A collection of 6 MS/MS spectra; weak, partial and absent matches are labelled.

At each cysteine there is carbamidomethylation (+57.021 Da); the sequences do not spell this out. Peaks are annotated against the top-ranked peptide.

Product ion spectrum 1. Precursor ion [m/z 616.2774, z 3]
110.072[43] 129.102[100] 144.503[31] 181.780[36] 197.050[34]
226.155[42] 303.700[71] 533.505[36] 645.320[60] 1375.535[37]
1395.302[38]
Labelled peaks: -
Candidate sequences: none found
Observed mass: 1845.810 Da

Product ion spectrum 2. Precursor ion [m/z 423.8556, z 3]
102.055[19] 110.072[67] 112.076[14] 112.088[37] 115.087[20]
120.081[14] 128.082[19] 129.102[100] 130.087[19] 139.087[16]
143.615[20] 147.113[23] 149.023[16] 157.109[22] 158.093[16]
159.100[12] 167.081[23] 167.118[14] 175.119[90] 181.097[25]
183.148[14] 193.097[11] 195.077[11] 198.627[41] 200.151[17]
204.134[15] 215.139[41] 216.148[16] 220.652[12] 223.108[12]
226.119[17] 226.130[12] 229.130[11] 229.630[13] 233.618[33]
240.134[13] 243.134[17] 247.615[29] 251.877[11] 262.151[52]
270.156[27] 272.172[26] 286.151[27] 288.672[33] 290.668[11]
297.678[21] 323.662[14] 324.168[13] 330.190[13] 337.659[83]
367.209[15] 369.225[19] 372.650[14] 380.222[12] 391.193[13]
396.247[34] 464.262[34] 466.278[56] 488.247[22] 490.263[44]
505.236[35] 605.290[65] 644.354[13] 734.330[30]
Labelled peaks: -
Candidate sequences: unknown
Observed mass: 1268.545 Da

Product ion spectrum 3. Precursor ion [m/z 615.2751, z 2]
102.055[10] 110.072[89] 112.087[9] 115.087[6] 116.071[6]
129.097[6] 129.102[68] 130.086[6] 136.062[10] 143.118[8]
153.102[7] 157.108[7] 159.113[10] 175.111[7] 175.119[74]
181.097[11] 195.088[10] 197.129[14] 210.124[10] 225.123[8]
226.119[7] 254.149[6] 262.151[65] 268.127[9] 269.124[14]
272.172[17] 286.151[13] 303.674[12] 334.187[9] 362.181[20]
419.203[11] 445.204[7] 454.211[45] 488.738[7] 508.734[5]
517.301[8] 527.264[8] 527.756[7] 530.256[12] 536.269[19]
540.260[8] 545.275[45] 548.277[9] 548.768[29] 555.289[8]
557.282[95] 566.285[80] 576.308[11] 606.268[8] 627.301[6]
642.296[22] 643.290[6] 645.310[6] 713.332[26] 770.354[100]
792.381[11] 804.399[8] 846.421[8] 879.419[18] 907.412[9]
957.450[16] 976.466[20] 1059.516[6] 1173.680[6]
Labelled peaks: -
Candidate sequences: not identified
Observed mass: 1228.536 Da

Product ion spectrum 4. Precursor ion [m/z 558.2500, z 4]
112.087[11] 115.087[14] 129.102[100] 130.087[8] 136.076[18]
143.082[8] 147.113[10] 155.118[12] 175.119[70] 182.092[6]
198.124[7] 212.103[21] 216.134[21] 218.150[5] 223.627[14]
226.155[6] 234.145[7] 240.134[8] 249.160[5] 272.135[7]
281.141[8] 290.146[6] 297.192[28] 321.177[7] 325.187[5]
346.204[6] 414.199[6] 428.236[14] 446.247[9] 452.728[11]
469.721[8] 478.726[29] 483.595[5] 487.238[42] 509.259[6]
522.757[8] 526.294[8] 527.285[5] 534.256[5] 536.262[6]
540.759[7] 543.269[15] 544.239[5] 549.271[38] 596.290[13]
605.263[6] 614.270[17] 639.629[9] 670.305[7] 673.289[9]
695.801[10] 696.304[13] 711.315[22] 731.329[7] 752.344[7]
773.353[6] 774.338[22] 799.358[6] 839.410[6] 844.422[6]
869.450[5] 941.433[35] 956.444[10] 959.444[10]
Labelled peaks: -
Candidate sequences: none found
Observed mass: 2228.971 Da

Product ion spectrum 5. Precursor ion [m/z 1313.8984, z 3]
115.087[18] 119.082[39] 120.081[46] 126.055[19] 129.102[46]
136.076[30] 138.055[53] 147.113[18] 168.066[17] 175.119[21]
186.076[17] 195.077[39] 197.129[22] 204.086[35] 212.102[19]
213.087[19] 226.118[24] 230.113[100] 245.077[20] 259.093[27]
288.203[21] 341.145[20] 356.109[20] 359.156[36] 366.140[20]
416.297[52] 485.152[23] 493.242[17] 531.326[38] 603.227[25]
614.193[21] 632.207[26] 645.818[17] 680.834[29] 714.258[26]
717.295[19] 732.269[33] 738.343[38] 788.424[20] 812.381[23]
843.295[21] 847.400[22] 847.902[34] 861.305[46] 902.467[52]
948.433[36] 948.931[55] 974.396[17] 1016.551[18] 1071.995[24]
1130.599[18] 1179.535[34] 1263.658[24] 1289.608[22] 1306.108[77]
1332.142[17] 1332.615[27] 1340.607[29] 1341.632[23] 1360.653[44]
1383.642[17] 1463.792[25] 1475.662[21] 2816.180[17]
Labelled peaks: 147.113 (y1 +K), 416.297 (y3 +LR), 531.326 (y4 +D), 788.424 (y6 +QE), 902.467 (y7 +N), 1289.608 (y10 +CNL), 1360.653 (y11 +A), 680.834 (y11^2), 1475.662 (y12 +D), 738.343 (y12^2), 847.400 (y14^2 +AF), 948.433 (y16^2 +SD), 1179.535 (y20^2), 1306.108 (y23^2 +PGV), 230.113 (b2 +TQ), 359.156 (b3 +E), 603.227 (b5 +DE), 732.269 (b6 +E), 861.305 (b7 +E), 974.396 (b8 +I), 129.102 (y1-H2O), 1340.607 (y24-H3PO4^2), 212.102 (b2-H2O), 213.087 (b2-NH3), 341.145 (b3-H2O), 714.258 (b6-H2O), 843.295 (b7-H2O), 245.077 (ED internal), 259.093 (EE internal), 120.081 (immonium F), 847.902 (y14^2+i), 948.931 (y16^2+i)
Candidate sequences:
1. TQEDEEEISTS(+79.97)PGVSEFVSDAFDACNLNQEDLRK	fairly confident
Precursor mass error: +1.4 ppm
Observed mass: 3938.673 Da

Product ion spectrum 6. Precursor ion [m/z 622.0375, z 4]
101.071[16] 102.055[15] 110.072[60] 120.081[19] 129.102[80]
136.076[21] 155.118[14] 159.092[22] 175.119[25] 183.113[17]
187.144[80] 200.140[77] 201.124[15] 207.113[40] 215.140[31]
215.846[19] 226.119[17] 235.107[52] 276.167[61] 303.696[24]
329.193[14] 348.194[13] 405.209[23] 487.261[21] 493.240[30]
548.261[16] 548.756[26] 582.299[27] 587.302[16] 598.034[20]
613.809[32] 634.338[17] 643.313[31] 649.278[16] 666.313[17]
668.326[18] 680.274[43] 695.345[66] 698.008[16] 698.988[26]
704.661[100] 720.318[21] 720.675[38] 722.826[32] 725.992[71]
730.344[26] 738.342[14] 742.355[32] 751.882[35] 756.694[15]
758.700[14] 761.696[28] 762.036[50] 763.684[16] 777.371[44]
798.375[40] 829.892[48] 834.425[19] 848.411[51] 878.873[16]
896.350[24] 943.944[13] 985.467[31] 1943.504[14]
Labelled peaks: 175.119 (y1 +R), 276.167 (y2 +T), 405.209 (y3 +E), 649.278 (y5 +ED), 777.371 (y6 +K), 848.411 (y7 +A), 985.467 (y8 +H), 493.240 (y8^2), 613.809 (y10^2 +IQ), 695.345 (y11^2 +Y), 751.882 (y12^2 +L), 587.302 (y14^3 +KE), 548.261 (y9-H2O^2), 548.756 (y9-NH3^2), 200.140 (a2), 101.071 (immonium Q), 102.055 (immonium E), 110.072 (immonium H), 136.076 (immonium Y)
Candidate sequences:
1. NLS(+79.97)DSEKELYIQHAKEDETR	tentative
2. NLSDS(+79.97)EKELYIQHAKEDETR	tentative
Positional isomers that this scan does not fully resolve.
Observed mass: 2484.121 Da

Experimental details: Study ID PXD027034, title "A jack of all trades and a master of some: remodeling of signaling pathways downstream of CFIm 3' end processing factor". Derived from Homo sapiens. Analysis was carried out on Q Exactive HF.